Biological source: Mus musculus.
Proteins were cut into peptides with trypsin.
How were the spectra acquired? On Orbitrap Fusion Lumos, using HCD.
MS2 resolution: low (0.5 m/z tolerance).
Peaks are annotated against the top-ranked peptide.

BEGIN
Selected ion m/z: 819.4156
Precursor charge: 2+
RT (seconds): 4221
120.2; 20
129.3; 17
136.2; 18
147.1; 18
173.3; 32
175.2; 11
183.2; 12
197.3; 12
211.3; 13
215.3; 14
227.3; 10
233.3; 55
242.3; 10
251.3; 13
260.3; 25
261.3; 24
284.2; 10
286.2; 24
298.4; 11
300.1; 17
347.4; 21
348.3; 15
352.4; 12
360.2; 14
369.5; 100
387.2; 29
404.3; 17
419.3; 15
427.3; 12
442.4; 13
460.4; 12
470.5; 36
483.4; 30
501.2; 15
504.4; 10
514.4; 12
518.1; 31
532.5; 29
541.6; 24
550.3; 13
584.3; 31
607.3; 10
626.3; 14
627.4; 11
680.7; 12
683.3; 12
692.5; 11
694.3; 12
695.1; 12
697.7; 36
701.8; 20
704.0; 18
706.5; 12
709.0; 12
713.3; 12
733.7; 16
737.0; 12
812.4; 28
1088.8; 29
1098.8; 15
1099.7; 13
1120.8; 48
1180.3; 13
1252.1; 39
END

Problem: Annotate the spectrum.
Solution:
147.1	y1+ +K
260.3	y2+ +I
460.4	y4+ +LS
607.3	y5+ +F
694.3	y6+ +S
1120.8	y10+
404.3	b4+
518.1	b5+ +N
129.3	y1-H2O+
242.3	y2-H2O+
442.4	y4-H2O+
387.2	b4-NH3+
501.2	b5-NH3+
347.4	y3+ or b3+
120.2	immonium F

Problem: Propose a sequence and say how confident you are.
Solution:
#1 MSQGNPSLESFLSIK 99%

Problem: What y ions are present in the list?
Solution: y1, y2, y4, y5, y6 and y10.